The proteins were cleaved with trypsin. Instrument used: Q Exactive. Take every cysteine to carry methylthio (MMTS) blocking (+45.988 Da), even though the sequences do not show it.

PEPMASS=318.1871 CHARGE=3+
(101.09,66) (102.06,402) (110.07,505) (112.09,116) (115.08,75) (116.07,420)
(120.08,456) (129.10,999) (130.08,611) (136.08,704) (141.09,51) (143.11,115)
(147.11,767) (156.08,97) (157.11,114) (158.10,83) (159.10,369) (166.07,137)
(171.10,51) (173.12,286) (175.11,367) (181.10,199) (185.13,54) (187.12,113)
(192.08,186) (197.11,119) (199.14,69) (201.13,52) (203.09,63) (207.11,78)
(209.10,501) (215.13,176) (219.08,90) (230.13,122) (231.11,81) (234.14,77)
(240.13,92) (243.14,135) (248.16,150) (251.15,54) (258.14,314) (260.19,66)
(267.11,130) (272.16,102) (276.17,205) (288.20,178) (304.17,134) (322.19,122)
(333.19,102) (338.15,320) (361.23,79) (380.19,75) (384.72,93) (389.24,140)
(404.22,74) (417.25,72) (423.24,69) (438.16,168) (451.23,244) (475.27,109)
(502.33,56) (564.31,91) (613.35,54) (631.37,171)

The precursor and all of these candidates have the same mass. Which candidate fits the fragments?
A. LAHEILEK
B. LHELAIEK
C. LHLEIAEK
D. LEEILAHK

A fits best. Count of matched b and y ions: 9 for A, 5 for B, 2 for C and 2 for D.

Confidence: confident
Peak assignments: 147.11: y1, 389.24: y3, 502.33: y4, 631.37: y5, 384.72: y6²⁺, 185.13: b2, 322.19: b3, 451.23: b4, 564.31: b5, 129.10: y1-H2O, 130.08: y1-NH3, 258.14: y2-H2O, 613.35: y5-H2O, 304.17: b3-H2O, 423.24: a4, 380.19: HEI internal, 110.07: imm H